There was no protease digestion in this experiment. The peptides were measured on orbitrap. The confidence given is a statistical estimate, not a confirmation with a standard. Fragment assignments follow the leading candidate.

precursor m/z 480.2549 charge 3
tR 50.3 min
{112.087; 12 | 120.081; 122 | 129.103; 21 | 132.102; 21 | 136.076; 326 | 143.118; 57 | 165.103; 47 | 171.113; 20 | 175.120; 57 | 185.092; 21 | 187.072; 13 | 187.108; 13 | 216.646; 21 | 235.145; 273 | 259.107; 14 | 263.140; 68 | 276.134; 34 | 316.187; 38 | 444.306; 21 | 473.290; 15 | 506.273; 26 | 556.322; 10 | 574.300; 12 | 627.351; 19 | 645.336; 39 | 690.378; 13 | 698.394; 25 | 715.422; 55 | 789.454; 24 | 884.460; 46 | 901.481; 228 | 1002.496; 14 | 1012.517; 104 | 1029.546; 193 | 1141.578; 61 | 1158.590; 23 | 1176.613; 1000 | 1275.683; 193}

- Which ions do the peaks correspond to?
  y1 +R: 175.120
y3 +IR: 444.306
y6 +AAE: 715.422
y8 +GE: 901.481
y9 +Q: 1029.546
y10 +F: 1176.613
y11 +V: 1275.683
b2 +YV: 263.140
y4-NH3: 556.322
y6-NH3: 698.394
y8-NH3: 884.460
y9-NH3: 1012.517
y9-H2O²⁺: 506.273
a2: 235.145
int(GE): 187.072
int(FQ): 276.134
immonium R-NH3: 112.087
immonium F: 120.081
immonium Y: 136.076

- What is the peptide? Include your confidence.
  YVFQGEAAEIRR
Probability: 99%

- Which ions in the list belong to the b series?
  b2.

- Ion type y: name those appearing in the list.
  y1, y3, y6, y8, y9, y10 and y11.